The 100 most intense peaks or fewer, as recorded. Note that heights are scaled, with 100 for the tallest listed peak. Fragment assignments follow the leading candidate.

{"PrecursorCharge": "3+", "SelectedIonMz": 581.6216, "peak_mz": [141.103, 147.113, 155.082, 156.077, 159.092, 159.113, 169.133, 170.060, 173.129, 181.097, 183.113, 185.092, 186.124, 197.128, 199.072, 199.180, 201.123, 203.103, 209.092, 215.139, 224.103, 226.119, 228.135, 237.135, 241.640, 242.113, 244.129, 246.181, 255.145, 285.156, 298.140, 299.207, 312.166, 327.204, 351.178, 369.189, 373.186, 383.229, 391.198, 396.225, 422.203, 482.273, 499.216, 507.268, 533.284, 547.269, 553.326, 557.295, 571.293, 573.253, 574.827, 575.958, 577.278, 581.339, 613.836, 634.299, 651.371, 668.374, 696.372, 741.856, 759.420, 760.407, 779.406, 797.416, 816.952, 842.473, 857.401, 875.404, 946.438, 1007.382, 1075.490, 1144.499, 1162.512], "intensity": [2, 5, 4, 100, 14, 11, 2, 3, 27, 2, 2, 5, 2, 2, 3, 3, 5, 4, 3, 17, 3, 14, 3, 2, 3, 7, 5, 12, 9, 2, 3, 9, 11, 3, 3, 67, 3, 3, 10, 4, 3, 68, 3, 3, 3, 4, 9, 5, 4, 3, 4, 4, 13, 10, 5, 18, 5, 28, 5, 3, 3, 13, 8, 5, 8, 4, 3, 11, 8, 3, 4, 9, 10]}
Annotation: y1 +H 156.077, y2 +V 255.145, y3 +G 312.166, y4 +G 369.189, y5 +I 482.273, y5²⁺ 241.640, y7 +SV 668.374, y8 +E 797.416, b2 +DK 244.129, b3 +F 391.198, b4 +W 577.278, b5 +G 634.299, b8 +PSG 875.404, b9 +A 946.438, b10 +E 1075.490, b11 +S 1162.512, y2-H2O 237.135, y4-H2O 351.178, y8-H2O 779.406, b2-H2O 226.119, b3-H2O 373.186, b8-H2O 857.401, b11-H2O 1144.499, b11-NH3²⁺ 573.253, int. GP 155.082, int. PS 185.092, int. GPS-H2O 224.103, int. IGG 228.135, int. GPS 242.113, int. VIGG 327.204, immonium W 159.092
Ranked matches:
  DKFWGPSGAESVIGGVH: 99%
Modified residues: none
Intensity explained: 67%
Bond coverage: 13 of 16
Protein match: Glypican-1 (Gpc1, Q9QZF2)
Position in protein: 301-317
Organism: Mus musculus
Observed mass: 1741.843 Da

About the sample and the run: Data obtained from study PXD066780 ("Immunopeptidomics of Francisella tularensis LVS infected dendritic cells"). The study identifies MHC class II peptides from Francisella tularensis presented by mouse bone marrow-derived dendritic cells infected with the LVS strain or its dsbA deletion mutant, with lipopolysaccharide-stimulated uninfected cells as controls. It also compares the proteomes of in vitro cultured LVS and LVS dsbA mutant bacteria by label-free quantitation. Undigested sample; no protease applied. Recorded on Q Exactive.